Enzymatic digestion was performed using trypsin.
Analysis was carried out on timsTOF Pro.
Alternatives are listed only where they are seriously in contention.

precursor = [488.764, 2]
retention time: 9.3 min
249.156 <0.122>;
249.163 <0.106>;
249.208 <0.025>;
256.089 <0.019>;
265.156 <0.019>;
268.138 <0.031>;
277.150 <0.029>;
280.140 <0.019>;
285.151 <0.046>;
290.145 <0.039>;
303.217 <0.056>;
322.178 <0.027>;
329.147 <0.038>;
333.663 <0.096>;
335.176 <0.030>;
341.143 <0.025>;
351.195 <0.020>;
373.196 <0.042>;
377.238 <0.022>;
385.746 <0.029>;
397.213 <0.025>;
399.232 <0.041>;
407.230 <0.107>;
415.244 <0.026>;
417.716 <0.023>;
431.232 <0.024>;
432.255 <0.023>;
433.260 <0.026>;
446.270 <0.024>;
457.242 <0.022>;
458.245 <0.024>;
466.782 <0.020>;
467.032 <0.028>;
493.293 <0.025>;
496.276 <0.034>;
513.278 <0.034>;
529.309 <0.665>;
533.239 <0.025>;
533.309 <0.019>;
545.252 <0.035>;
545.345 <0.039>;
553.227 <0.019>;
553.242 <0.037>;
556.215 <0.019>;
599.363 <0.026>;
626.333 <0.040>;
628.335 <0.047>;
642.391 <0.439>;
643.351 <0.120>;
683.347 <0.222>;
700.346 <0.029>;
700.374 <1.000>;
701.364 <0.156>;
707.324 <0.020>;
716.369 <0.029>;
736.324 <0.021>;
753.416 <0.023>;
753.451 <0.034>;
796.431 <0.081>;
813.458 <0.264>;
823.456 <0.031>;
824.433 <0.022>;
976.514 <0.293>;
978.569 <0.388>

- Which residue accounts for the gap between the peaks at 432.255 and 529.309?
  For a gap of 97.054, the match is proline (P), with residue mass 97.053.

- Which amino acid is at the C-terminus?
  Arginine, symbol R.

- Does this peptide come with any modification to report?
  None.

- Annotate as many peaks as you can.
    303.217 y2
  432.255 y3
  529.309 y4
  265.156 y4++
  643.351 y5
  322.178 y5++
  700.374 y6
  813.458 y7
  407.230 y7++
  277.150 b2
  626.333 y5-NH3
  683.347 y6-NH3
  796.431 y7-NH3
  249.163 a2
  976.514 p
  341.143 NPE internal

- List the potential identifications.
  {"YLGNPEKR": "very strong, 99%"}